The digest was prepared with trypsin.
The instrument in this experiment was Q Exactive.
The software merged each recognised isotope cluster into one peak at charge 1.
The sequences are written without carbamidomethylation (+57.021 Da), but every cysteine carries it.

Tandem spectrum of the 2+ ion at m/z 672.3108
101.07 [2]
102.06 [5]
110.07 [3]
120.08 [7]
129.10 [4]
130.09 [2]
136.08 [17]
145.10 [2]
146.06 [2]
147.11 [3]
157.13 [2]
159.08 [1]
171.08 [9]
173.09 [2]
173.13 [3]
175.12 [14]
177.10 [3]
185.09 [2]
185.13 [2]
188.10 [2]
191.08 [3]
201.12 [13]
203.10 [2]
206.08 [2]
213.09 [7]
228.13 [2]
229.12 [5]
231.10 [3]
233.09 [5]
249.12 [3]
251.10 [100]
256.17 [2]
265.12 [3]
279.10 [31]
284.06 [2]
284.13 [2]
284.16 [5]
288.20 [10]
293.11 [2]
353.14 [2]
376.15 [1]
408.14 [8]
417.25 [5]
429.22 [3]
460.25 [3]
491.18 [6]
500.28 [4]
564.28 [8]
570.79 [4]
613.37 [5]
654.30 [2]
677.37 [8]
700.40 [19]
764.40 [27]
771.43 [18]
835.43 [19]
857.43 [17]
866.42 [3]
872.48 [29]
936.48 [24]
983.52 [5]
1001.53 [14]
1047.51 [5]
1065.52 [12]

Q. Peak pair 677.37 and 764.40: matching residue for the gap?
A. The gap is 87.03, which matches serine (S), residue mass 87.03.

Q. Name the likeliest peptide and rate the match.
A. DYETASLM(ox)EIR (very strong, 99%)

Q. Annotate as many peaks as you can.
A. a2 at 251.10, b2 at 279.10, y8-CH4SO at 872.48, y6 at 764.40, y8 at 936.48, y6-CH4SO at 700.40, y7 at 835.43, y7-CH4SO at 771.43, imm. Y at 136.08, y1 at 175.12, y9-CH4SO at 1001.53, int SL at 201.12, y9 at 1065.52, y2 at 288.20, y4 at 564.28, b3 at 408.14, y5 at 677.37, int ET-H2O at 213.09, b4-H2O at 491.18, imm. E at 102.06, y5-CH4SO at 613.37, y9-H2O at 1047.51, y3 at 417.25, y4-CH4SO at 500.28, int ET at 231.10, int SL-CO at 173.13, int YE-CO at 265.12, int YE at 293.11, int ET-CO at 203.10, int TA-CO at 145.10, int TA at 173.09, int AS at 159.08

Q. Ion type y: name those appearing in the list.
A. y1, y2, y3, y4, y5, y6, y7, y8 and y9.

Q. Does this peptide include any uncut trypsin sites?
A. There are none.

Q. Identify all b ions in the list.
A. b2 and b3.

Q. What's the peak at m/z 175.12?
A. Peak m/z 175.12 -> y1: the last residue (R), charge 1+.